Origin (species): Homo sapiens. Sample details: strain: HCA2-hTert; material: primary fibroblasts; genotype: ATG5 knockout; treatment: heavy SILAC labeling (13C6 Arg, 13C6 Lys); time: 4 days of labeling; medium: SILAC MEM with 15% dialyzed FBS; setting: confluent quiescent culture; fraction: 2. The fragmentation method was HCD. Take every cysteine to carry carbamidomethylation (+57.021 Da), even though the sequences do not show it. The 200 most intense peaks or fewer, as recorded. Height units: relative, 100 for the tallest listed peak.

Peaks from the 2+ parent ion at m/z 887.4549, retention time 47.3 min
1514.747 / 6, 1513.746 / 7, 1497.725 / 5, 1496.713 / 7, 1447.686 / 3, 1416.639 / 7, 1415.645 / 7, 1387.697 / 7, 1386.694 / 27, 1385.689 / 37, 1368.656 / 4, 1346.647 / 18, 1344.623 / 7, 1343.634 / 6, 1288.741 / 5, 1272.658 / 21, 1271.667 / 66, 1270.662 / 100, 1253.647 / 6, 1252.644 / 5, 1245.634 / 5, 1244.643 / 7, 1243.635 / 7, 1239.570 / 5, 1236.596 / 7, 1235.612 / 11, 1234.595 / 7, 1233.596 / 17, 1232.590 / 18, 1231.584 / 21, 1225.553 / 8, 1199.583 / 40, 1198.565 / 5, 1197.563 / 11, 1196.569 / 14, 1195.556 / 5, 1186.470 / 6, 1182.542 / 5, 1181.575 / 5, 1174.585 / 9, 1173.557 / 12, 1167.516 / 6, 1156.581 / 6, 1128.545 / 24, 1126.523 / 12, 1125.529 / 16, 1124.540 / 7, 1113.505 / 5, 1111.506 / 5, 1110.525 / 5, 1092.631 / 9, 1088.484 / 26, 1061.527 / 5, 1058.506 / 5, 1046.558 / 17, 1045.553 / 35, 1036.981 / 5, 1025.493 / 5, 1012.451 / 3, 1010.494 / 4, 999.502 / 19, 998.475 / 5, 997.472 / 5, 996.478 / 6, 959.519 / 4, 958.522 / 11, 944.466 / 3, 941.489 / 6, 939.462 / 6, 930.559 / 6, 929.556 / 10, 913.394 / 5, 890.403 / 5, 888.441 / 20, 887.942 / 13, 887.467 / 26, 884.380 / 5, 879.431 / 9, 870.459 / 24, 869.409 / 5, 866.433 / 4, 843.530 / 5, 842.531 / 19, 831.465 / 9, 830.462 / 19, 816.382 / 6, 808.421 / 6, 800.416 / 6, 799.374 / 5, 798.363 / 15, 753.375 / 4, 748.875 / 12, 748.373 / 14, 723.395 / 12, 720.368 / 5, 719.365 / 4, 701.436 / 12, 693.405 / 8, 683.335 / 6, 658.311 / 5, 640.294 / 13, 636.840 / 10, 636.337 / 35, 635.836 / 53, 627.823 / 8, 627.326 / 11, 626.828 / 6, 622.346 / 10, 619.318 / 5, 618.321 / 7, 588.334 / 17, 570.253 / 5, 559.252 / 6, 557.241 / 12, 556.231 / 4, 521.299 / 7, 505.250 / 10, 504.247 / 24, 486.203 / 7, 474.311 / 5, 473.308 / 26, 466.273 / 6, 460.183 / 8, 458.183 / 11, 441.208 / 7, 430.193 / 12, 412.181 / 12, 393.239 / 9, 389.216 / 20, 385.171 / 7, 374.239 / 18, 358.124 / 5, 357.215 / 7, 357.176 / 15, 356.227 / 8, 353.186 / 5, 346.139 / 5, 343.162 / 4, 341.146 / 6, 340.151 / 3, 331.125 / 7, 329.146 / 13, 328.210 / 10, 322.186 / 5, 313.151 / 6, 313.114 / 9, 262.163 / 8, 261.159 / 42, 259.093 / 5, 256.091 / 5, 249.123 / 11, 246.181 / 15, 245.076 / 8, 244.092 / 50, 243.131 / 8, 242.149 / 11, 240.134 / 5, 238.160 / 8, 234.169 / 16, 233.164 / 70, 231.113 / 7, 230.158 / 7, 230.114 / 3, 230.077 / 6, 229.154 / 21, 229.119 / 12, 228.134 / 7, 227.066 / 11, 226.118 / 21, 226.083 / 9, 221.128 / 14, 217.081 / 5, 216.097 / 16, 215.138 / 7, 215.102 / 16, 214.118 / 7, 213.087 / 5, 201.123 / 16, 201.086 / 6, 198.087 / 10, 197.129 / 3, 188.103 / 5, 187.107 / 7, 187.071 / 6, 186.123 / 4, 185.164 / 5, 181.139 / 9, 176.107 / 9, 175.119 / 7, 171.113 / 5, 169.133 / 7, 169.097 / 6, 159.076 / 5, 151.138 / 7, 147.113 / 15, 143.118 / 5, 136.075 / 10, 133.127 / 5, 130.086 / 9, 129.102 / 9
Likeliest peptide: FLQDPQSQELDVQVK
Est. probability: 99%
PTMs: none | Molecular formula: C78H124N20O27 | Source protein: Extended synaptotagmin-1 (ESYT1, Q9BSJ8) | Protein positions: 532-546 | Protein's organism: Homo sapiens | Order taken from the database: F1-L2, P5-Q6, E9-L10
Peaks accounted for:
m/z 147.113: y1
m/z 246.181: y2
m/z 374.239: y3
m/z 473.308: y4
m/z 588.334: y5
m/z 830.462: y7
m/z 958.522: y8
m/z 1045.553: y9
m/z 1270.662: y11
m/z 635.836: y11^2
m/z 1385.689: y12
m/z 1513.746: y13
m/z 261.159: b2
m/z 389.216: b3
m/z 504.247: b4
m/z 816.382: b7
m/z 129.102: y1-H2O
m/z 130.086: y1-NH3
m/z 229.154: y2-NH3
m/z 356.227: y3-H2O
m/z 357.215: y3-NH3
m/z 941.489: y8-NH3
m/z 1156.581: y10-NH3
m/z 1252.644: y11-H2O
m/z 1253.647: y11-NH3
m/z 626.828: y11-H2O^2
m/z 627.326: y11-NH3^2
m/z 1368.656: y12-NH3
m/z 1496.713: y13-NH3
m/z 748.373: y13-H2O^2
m/z 233.164: a2
m/z 187.107: int(DV-CO)
m/z 188.103: int(QS-CO)
m/z 198.087: int(QS-H2O)
m/z 201.123: int(LD-CO)
m/z 213.087: int(DP)
m/z 215.102: int(DV)
m/z 215.138: int(EL-CO)
m/z 216.097: int(QS)
m/z 226.118: int(PQ)
m/z 228.134: int(VQ)
m/z 229.119: int(LD)
m/z 242.149: int(LQ)
m/z 243.131: int(EL)
m/z 244.092: int(QD)
m/z 313.151: int(PQS)
m/z 341.146: int(QDP)
m/z 343.162: int(DVQ)
m/z 357.176: int(LQD)
m/z 441.208: int(PQSQ)
m/z 570.253: int(PQSQE)
m/z 683.335: int(PQSQEL)
m/z 230.158: y2-NH3 iso1
m/z 234.169: a2 iso1
m/z 262.163: b2 iso1
m/z 474.311: y4 iso1
m/z 505.250: b4 iso1
m/z 627.823: y11-NH3^2 iso1
m/z 636.337: y11^2 iso1
m/z 636.840: y11^2 iso2
m/z 748.875: y13-H2O^2 iso1
m/z 831.465: y7 iso1
m/z 959.519: y8 iso1
m/z 1046.558: y9 iso1
m/z 1271.667: y11 iso1
m/z 1386.694: y12 iso1
m/z 1387.697: y12 iso2
m/z 1497.725: y13-NH3 iso1
m/z 1514.747: y13 iso1